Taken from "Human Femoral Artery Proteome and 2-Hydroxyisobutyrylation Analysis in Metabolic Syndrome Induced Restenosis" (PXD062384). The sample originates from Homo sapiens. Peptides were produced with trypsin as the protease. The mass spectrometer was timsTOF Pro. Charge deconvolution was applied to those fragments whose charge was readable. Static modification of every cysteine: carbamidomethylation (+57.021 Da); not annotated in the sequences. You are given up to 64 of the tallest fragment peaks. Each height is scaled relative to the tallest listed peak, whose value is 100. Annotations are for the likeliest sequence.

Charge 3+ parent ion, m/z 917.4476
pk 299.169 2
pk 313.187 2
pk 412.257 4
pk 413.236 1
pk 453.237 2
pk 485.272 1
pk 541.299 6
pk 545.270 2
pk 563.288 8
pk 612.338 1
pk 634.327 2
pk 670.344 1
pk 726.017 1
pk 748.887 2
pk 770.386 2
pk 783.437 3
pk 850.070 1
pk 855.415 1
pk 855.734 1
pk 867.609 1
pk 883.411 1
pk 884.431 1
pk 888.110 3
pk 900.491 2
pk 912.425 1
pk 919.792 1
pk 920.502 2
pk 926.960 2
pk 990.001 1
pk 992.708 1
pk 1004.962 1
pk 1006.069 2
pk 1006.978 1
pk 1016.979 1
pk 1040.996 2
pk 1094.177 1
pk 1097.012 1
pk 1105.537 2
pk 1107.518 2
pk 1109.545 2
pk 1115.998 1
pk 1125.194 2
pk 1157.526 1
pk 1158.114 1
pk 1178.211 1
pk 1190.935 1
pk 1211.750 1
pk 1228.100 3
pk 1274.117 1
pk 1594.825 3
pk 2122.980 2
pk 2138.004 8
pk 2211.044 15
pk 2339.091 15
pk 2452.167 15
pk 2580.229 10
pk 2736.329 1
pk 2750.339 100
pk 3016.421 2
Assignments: 670.344 [y6], 783.437 [y7], 748.887 [y13(2+)], 1105.537 [y19(2+)], 2339.091 [y20], 2452.167 [y21], 2580.229 [y22], 884.431 [y23(3+)], 299.169 [b3], 412.257 [b4], 541.299 [b5], 612.338 [b6], 1157.526 [b10], 1040.996 [b18(2+)], 1109.545 [b19(2+)], 1274.117 [b22(2+)], 1097.012 [y19-NH3(2+)], 883.411 [b8-NH3], 2750.339 [p], 313.187 [internal-AQL]
First choice: VAQLEAQCQEPCKD(-18.01)TVQIHDITGK [25%]; else VAQLEAQCQEPCKDT(-18.01)VQIHDITGK [10%]; else anything else [65%]
Positional isomers that this scan does not fully resolve.
Observed mass: 2749.321 Da